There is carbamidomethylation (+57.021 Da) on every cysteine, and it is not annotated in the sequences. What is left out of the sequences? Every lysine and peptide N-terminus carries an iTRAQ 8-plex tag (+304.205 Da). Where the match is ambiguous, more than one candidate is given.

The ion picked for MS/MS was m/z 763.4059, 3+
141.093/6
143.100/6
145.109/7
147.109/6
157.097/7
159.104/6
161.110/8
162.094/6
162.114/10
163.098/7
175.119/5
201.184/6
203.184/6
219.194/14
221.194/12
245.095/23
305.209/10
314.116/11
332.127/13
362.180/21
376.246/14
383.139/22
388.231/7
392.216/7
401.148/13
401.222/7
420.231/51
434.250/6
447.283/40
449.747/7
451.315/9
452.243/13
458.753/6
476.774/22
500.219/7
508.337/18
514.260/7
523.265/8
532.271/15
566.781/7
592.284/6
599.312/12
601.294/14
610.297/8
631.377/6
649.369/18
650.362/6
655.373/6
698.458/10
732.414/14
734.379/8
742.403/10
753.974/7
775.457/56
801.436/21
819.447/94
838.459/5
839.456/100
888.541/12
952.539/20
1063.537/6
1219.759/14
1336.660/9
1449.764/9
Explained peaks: [(245.095, "PM(ox) internal"), (305.209, "whole tag"), (314.116, "SPM(ox)-H2O internal"), (332.127, "SPM(ox) internal"), (376.246, "b1+"), (388.231, "y5-CH4SO++"), (420.231, "y5++"), (447.283, "b2+"), (451.315, "y1+"), (476.774, "y6++"), (508.337, "y2+"), (631.377, "b4+"), (655.373, "y3+"), (732.414, "b5+"), (742.403, "y4+"), (775.457, "y5-CH4SO+"), (801.436, "b6-H2O+"), (819.447, "b6+"), (839.456, "y5+"), (888.541, "y6-CH4SO+"), (952.539, "y6+"), (1063.537, "b8+"), (1336.660, "b11+"), (1449.764, "b12+")]
Peptide candidates:
1. AAPSTSPM(ox)SSVLPSM(ox)GK (prob. 99%)
Calculated mass: 2287.2013 Da; Mass error: -2.4 ppm; Intensity explained: 62%; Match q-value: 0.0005; From protein: Uncharacterized protein (PHATRDRAFT_34932, B7FX38); Position in protein: 131-147; Taxon: Phaeodactylum tricornutum; Observed mass: 2287.196 Da

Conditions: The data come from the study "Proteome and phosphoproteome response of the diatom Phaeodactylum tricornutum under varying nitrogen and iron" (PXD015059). Biological source: Phaeodactylum tricornutum. Recorded for this sample: material: cells. The digestion used trypsin. These spectra were measured on LTQ Orbitrap Velos.